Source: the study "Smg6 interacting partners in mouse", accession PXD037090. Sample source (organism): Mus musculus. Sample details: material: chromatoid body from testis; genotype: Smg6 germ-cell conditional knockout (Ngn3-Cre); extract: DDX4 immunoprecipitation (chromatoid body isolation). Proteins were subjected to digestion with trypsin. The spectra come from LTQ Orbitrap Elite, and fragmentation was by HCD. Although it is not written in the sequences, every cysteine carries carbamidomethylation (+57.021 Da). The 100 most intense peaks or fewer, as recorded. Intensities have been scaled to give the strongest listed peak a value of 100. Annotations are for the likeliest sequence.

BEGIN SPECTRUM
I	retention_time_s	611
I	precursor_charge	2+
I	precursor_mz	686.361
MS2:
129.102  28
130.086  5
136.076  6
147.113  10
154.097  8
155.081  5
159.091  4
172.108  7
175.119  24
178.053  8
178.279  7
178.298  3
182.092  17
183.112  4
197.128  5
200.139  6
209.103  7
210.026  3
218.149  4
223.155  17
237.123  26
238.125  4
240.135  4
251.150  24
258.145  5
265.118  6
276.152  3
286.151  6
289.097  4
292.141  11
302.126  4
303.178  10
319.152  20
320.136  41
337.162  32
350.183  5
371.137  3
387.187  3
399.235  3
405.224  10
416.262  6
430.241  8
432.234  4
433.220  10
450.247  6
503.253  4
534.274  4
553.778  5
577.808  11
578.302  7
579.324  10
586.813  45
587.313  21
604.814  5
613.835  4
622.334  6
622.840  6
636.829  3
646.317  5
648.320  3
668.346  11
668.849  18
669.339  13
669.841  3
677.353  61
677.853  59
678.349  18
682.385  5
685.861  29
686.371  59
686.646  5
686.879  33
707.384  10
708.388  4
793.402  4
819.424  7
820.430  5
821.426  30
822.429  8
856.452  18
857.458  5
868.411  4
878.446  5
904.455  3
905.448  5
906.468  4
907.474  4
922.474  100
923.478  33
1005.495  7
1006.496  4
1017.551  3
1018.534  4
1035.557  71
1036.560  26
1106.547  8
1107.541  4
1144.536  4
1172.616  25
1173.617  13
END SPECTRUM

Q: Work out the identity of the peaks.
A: 136.076 -> immonium Y, 172.108 -> a2, 175.119 -> y1, 182.092 -> b2-H2O, 209.103 -> internal AH, 223.155 -> internal HL-CO, 251.150 -> internal HL, 276.152 -> b5++, 286.151 -> y2-NH3, 303.178 -> y2, 319.152 -> b3-H2O, 320.136 -> b3-NH3, 337.162 -> b3, 399.235 -> y3-NH3, 416.262 -> y3, 432.234 -> b4-H2O, 433.220 -> b4-NH3, 450.247 -> b4, 534.274 -> b5-NH3, 577.808 -> y9-H2O++, 578.302 -> y9-NH3++, 579.324 -> y4, 586.813 -> y9++, 587.313 -> y9++ isotope, 622.334 -> y10++, 622.840 -> y10++ isotope, 648.320 -> b6-NH3, 677.353 -> prec-H2O++, 677.853 -> prec-H2O++ isotope, 678.349 -> prec-H2O++ 2nd isotope, 707.384 -> y5, 708.388 -> y5 isotope, 793.402 -> b7, 821.426 -> y6, 822.429 -> y6 isotope, 904.455 -> y7-H2O, 905.448 -> y7-NH3, 922.474 -> y7, 923.478 -> y7 isotope, 1017.551 -> y8-H2O, 1018.534 -> y8-NH3, 1035.557 -> y8, 1036.560 -> y8 isotope, 1172.616 -> y9, 1173.617 -> y9 isotope

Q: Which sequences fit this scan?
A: QAHLTNQYIQR, 99%

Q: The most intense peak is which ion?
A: m/z 922.474 is labelled y7, which refers to the last 7 residues (TNQYIQR), charge 1+.

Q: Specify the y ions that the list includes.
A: y1, y2, y3, y4, y5, y6, y7, y8, y9 and y10.

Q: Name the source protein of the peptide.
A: Polyadenylate-binding protein (Pabpc2, Q62029), residues 375 to 385; the same sequence is also encoded elsewhere (other genes: 1).

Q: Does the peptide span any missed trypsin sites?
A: Count: 0.